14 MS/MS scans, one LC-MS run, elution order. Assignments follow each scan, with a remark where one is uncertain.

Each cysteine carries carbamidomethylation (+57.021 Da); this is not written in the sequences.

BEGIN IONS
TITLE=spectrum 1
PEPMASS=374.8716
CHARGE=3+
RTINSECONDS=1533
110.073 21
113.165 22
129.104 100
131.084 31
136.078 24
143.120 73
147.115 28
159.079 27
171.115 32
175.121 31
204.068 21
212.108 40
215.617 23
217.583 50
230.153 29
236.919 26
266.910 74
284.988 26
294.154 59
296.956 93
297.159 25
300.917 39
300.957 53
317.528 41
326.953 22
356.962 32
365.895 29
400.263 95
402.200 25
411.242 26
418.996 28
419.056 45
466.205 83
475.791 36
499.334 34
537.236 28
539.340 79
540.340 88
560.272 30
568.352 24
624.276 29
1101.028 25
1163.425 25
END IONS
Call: KSALVSAGDM(ox)K
Confidence: 99%
Mass error: +15.9 ppm
What each peak is: y1-18 129.104, b4 400.263, y4 466.205, y2 294.154, b5 499.334, y6 624.276, y2-64 230.153, y1 147.115, y5 537.236, b6-18 568.352

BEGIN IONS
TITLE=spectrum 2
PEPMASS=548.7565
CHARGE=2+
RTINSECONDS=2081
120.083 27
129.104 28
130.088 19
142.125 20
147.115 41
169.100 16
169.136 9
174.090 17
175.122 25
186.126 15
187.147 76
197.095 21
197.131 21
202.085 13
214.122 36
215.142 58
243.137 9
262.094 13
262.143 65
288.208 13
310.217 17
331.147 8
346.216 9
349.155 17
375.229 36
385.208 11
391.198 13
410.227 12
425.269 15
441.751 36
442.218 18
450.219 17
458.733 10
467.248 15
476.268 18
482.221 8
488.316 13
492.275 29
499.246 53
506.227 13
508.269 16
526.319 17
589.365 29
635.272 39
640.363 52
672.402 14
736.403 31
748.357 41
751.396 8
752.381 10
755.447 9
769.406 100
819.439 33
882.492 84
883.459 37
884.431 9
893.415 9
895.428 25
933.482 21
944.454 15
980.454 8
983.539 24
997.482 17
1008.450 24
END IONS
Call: NSFIEDSER
Confidence: 90%
Mass error: +13.8 ppm
What each peak is: y6 748.357, y5 635.272, immonium F 120.083, y1 175.122, y7 895.428, a2 174.090, b3 349.155, y4 506.227, b2 202.085, y3 391.198, b3-18 331.147

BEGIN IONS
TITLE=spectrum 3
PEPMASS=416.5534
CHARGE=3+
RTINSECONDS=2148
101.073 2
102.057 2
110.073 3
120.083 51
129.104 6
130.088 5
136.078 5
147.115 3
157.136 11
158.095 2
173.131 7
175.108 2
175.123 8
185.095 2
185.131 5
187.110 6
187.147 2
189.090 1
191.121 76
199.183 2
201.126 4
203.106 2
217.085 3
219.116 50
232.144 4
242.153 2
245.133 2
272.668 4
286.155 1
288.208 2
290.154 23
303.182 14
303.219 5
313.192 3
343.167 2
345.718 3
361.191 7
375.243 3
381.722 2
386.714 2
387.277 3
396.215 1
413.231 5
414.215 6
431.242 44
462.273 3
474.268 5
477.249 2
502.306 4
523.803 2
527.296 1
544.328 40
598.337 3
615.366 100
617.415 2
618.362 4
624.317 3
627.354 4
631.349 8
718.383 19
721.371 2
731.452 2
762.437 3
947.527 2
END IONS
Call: ENYTITELHK
Confidence: 45%
What each peak is: y1-17 130.088, immonium Y 136.078, y5 627.354, precursor^2+ 624.317, immonium H 110.073, y1 147.115, a1 102.057

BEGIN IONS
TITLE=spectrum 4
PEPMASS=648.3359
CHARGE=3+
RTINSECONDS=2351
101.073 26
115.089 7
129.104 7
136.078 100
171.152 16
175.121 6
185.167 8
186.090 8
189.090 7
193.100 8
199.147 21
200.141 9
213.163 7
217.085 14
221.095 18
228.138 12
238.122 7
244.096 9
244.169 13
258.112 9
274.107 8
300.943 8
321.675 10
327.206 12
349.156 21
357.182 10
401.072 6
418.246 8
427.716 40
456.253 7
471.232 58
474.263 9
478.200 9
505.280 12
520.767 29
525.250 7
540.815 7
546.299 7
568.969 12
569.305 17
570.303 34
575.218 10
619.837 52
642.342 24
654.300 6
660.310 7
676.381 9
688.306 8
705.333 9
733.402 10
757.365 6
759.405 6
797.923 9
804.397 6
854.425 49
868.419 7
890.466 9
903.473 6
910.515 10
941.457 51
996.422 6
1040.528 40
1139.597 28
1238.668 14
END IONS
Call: YGQENIVVVSPDHSGVSR
Confidence: 99%
Mass error: +16.2 ppm
What each peak is: immonium Y 136.078, y9^2+ 471.232, y12^2+ 619.837, y9 941.457, y8 854.425, y10 1040.528, y8^2+ 427.716, y11^2+ 570.303, y10^2+ 520.767, y11 1139.597, immonium Q 101.073, y6 642.342, b3 349.156, internal VV 199.147, b2 221.095, internal VV-28 171.152, y12 1238.668, y5 505.280, internal NI 228.138, internal NIV 327.206, y14^2+ 733.402, internal ENI 357.182, b5-17 575.218, y6^2+ 321.675, b4 478.200, b6 705.333, y13^2+ 676.381, internal EN 244.096, internal QE 258.112, y15^2+ 797.923, y17^2+ 890.466, internal NI-28 200.141, internal IV-28 185.167, internal GQ 186.090, b6-17 688.306, a2 193.100, y4 418.246, internal IV 213.163, internal ENIV 456.253, b7 804.397, b8 903.473, y1 175.121, y7 757.365

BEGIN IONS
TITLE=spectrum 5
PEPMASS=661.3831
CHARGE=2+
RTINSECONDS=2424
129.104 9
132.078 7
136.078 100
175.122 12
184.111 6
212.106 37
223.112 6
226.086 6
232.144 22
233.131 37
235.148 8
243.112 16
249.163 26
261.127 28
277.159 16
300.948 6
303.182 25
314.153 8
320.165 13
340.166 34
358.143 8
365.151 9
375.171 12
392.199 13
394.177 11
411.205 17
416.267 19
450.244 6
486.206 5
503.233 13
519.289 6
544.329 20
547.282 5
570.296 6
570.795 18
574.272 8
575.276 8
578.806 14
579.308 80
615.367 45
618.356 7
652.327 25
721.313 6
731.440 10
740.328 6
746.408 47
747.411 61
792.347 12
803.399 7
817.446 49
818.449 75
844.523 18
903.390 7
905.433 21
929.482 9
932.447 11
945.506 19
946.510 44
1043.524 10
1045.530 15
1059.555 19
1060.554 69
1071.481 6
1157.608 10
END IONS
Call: YSNILLVDKEK
Confidence: 60%
What each peak is: immonium Y 136.078, b10-18^2+ 579.308, y7 844.523, y6 731.440, b10-18 1157.608, b3 365.151, y5 618.356, a2 223.112

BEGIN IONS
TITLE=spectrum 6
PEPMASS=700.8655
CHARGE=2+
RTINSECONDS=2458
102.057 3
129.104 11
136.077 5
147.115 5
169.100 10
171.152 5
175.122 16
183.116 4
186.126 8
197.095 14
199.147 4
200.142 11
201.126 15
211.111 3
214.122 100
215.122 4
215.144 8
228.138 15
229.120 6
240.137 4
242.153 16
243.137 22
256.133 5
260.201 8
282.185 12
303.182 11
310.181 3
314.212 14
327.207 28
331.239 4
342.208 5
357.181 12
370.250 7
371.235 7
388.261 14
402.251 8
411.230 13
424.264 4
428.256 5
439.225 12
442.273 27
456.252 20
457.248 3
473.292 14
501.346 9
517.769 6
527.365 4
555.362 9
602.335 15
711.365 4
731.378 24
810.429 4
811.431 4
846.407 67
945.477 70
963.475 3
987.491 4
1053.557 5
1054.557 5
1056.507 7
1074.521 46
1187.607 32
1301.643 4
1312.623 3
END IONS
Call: VNLEVDEEAVQR
Confidence: 99%
Mass error: +15.8 ppm
What each peak is: b2 214.122, y8 945.477, y7 846.407, y9 1074.521, y10 1187.607, b3 327.207, y6 731.378, internal LE 243.137, b4 456.252, y1 175.122, internal NL 228.138, internal EV-28 201.126, y5 602.335, y4 473.292, b2-17 197.095, b4-17 439.225, internal NLE 357.181, y2 303.182, internal NL-28 200.142, a2 186.126, y3 402.251, internal LE-28 215.144, y9-18 1056.507, internal EV 229.120, a4 428.256, internal LEV 342.208, y11 1301.643, b3-17 310.181, immonium E 102.057, internal EV-18 211.111

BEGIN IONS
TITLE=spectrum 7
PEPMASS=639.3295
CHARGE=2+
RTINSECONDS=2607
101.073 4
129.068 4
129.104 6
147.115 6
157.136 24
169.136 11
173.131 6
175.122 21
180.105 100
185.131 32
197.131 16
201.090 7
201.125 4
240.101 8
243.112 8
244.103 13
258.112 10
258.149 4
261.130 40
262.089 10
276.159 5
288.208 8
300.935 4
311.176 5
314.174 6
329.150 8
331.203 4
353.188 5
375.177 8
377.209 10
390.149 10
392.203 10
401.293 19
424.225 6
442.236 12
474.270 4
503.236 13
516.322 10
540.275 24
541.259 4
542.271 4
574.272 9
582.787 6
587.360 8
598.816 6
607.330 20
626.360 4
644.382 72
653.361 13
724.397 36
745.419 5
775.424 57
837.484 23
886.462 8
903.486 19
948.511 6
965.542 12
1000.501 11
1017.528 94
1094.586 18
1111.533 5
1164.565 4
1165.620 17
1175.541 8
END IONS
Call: IM(ox)NQMGADILR
Confidence: 99%
Mass error: +13.8 ppm
What each peak is: y9 1017.528, y6 644.382, y7 775.424, b2 261.130, y1 175.122, precursor-64^2+ 607.330, y8 903.486, y3 401.293, b2-64 197.131, b4 503.236, y9-17 1000.501, y4 516.322, internal M(ox)N 262.089, internal M(ox)NQ 390.149, y10-17^2+ 574.272, internal NQ 243.112, y2 288.208, b3 375.177, y5 587.360, y8-17 886.462, y10^2+ 582.787, b3-64 311.176, immonium Q 101.073, y10 1164.565, internal GA 129.068

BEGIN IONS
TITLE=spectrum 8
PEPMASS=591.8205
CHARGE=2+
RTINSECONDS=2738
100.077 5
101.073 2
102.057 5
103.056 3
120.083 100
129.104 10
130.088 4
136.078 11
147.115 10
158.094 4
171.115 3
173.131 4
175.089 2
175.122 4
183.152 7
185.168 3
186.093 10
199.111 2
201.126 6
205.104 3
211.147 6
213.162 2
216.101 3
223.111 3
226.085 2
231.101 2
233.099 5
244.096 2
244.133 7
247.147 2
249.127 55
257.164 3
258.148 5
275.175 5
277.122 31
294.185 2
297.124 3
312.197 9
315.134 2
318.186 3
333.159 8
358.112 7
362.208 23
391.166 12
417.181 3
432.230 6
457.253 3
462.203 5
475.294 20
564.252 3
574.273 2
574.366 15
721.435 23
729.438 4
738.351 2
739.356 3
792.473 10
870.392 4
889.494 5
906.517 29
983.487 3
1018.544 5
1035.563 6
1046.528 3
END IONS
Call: FENAFVLSQK
Confidence: 99%
Mass error: +15.5 ppm
What each peak is: immonium F 120.083, a2 249.127, b2 277.122, y8 906.517, y3 362.208, y6 721.435, y4 475.294, y5 574.366, b3 391.166, y1 147.115, y1-18 129.104, y7 792.473, internal NAF 333.159, internal NAFV 432.230, y9 1035.563, internal LS 201.126, b4 462.203, y2-17 258.148, y8-17 889.494, immonium E 102.057, y2 275.175, y1-17 130.088, internal LS-28 173.131, internal VL-28 185.168, internal SQ 216.101, internal ENA-18 297.124, y2-18 257.164, internal AFV 318.186, internal FV 247.147, internal EN-18 226.085, internal VL 213.162, internal ENA 315.134, internal EN 244.096, immonium Q 101.073

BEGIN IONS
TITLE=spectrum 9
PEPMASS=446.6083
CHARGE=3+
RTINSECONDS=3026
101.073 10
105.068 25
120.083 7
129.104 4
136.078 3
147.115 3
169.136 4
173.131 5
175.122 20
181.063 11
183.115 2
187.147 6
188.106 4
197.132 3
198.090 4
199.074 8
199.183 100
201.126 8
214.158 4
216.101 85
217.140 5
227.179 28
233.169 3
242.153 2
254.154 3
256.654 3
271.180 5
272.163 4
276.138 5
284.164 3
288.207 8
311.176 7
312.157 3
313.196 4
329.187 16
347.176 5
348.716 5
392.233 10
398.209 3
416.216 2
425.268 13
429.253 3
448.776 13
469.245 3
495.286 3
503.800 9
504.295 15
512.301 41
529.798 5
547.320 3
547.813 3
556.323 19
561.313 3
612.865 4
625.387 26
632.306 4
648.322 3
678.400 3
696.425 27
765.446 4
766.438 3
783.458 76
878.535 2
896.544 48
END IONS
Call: LLSQLSALSHIR
Confidence: 99%
Mass error: +15.2 ppm
What each peak is: a2 199.183, internal SQ 216.101, y7 783.458, y8 896.544, y4 512.301, b2 227.179, y6 696.425, y5 625.387, y1 175.122, y10^2+ 556.323, internal LSQ 329.187, y9-17^2+ 504.295, y8^2+ 448.776, y3 425.268, y7^2+ 392.233, immonium Q 101.073, y9-18^2+ 503.800, y2 288.207, internal LS 201.126, internal LSQ-18 311.176, y2-17 271.180, y6^2+ 348.716, internal LS-28 173.131, internal QL-28 214.158, y5^2+ 313.196, y11^2+ 612.865, internal SQ-18 198.090, internal LSA 272.163, internal SQ-28 188.106, y7-18 765.446, internal LSA-18 254.154, y7-17 766.438, y10-17^2+ 547.813, y10-18^2+ 547.320, y4^2+ 256.654, y8-18 878.535, internal LS-18 183.115, internal QL 242.153

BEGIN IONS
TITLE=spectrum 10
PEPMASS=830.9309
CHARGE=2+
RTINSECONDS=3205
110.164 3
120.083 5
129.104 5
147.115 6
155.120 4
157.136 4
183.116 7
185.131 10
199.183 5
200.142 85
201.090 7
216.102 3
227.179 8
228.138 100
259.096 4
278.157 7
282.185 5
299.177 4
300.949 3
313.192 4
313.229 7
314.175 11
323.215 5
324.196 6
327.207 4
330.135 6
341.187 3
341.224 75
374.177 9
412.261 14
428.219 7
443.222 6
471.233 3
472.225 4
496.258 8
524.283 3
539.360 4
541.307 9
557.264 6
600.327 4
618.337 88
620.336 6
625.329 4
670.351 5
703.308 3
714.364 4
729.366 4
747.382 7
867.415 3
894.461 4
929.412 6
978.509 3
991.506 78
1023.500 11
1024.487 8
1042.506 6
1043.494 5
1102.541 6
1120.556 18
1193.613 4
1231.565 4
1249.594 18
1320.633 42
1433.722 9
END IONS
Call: NLIAEEPFEPGSVMK
Confidence: 99%
Mass error: +17.7 ppm
What each peak is: b2 228.138, y6 618.337, a2 200.142, y9 991.506, b3 341.224, y12 1320.633, y10 1120.556, y11 1249.594, b4 412.261, internal IAE 314.175, internal IA 185.131, internal EPF 374.177, b5 541.307, y13 1433.722, internal LI 227.179, y9^2+ 496.258, y7 747.382, internal AE 201.090, y2 278.157, a3 313.229, y10-18 1102.541, internal AEE 330.135, y1 147.115, internal IAEE 443.222, b3-17 324.196, y1-18 129.104, b6 670.351, b3-18 323.215, immonium F 120.083, internal LI-28 199.183, internal EE 259.096, internal IA-28 157.136, y6-18 600.327, y7-18 729.366, y8 894.461, internal PGSV 341.187, b5-17 524.283, internal PFEP 471.233

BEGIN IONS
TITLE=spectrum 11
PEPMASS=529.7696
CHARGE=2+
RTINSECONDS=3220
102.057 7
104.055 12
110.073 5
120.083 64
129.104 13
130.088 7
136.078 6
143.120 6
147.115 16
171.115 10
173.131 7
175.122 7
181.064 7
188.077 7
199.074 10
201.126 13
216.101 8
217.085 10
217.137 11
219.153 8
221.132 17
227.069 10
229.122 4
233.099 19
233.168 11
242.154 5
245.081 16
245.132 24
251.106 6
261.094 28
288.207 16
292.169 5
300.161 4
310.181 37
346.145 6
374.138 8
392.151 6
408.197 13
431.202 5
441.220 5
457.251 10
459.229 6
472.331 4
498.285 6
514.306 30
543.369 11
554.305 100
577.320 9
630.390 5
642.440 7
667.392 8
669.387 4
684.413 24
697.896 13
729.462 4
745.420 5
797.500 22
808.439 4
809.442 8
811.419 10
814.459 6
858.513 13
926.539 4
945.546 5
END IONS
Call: EDFIPFYK
Confidence: 99%
Mass error: +11.9 ppm
What each peak is: y4 554.305, immonium F 120.083, y2 310.181, b2 245.081, y1 147.115, internal PFY 408.197, y1-18 129.104, a2 217.085, y3 457.251, b2-18 227.069, b3-18 374.138, y5 667.392, y1-17 130.088, a1 102.057, immonium Y 136.078, b3 392.151, y6 814.459, y2-18 292.169
Probably mixed in: MEIGIPELR/2 at m/z 529.30, with y1 175.122, b2 261.094, y2 288.207, b4 431.202, y4 514.306, y6 684.413, y7 797.500, y8 926.539

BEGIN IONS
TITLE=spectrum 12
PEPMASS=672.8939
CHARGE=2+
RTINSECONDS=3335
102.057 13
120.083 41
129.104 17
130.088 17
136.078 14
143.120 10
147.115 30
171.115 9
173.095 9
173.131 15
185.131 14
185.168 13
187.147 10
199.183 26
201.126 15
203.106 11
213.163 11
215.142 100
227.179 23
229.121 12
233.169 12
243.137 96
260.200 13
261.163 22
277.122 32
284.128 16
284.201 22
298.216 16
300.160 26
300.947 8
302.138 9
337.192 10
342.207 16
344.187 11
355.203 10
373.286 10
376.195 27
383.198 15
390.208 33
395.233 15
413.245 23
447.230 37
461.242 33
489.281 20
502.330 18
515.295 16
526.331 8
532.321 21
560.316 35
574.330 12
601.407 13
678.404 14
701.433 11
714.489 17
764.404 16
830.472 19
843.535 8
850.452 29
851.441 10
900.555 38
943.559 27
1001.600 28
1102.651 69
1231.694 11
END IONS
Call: IETTGELVELIK
Confidence: 99%
Mass error: +13.7 ppm
What each peak is: a2 215.142, b2 243.137, y10 1102.651, y8 900.555, y1 147.115, y9 1001.600, internal GEL 300.160, y4 502.330, y1-17 130.088, y1-18 129.104, y6 714.489, internal ELV 342.207, y2 260.200, immonium E 102.057, y11 1231.694, b3 344.187, y3 373.286, y7 843.535

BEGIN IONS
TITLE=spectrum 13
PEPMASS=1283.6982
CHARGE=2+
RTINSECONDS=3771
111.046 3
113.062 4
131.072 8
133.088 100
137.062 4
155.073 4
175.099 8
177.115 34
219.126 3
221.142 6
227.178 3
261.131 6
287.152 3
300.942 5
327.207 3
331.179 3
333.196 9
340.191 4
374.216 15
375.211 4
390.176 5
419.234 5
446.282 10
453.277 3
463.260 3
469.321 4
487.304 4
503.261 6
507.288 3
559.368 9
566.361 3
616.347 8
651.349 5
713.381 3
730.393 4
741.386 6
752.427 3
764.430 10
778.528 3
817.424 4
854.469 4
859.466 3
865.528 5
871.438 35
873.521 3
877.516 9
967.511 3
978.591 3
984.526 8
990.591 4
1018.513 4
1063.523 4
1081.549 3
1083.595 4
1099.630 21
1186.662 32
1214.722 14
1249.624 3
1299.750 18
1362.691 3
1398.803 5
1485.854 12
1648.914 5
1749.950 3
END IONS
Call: ILM(ox)LENSTYSVISPESGAVILWK
Confidence: 99%
Mass error: +16.3 ppm
What each peak is: y11 1186.662, y10 1099.630, y12 1299.750, b3 374.216, y14 1485.854, y3 446.282, y2 333.196, y4 559.368, b5 616.347, internal LM(ox)LE 503.261, y15 1648.914, internal M(ox)LE 390.176, b7 817.424, b4 487.304, b8-64 854.469, b9-18 1063.523, b6 730.393, y18-17^2+ 967.511, internal YSVI 463.260, b9 1081.549, b11-18 1249.624, y16 1749.950, b2 227.178

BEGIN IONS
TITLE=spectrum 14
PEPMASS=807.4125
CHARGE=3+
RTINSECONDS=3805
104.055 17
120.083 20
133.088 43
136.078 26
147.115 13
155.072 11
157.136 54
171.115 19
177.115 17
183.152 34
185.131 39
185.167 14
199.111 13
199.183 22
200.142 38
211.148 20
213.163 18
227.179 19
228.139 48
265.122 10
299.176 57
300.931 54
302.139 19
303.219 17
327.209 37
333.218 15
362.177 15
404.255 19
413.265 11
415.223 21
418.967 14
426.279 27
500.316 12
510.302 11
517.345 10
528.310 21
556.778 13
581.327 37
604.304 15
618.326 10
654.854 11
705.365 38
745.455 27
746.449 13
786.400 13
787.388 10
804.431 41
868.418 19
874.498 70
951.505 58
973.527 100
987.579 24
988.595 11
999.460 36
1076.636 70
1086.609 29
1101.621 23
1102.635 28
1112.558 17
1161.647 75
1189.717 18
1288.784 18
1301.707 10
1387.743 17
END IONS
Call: TPYELTYMLM(ox)PLFVSEADRK
Confidence: 95%
Mass error: +14.6 ppm
What each peak is: y10 1161.647, y8 951.505, y7 804.431, y6 705.365, y10^2+ 581.327, b8 999.460, immonium Y 136.078, immonium F 120.083, a2 171.115, b7 868.418, y2 303.219, b9 1112.558, immonium M 104.055, b5 604.304, b3 362.177, y1 147.115, b2 199.111, y5 618.326

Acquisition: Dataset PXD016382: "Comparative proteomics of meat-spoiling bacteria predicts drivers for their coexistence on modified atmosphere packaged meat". Five meat-spoiling bacteria (Brochothrix thermosphacta and four lactic acid bacteria of the genera Carnobacterium and Leuconostoc) were grown in a meat simulation medium under constant aeration with air, 100% N2, 30% CO2/70% O2 or 30% CO2/70% N2. The study asks how oxygen and carbon dioxide reshape each species' proteome, using label-free quantitative proteomics of exponential-phase cells from triplicate cultures. Cleavage enzyme: trypsin. For these measurements the instrument was Q Exactive HF-X and fragmentation was done by HCD.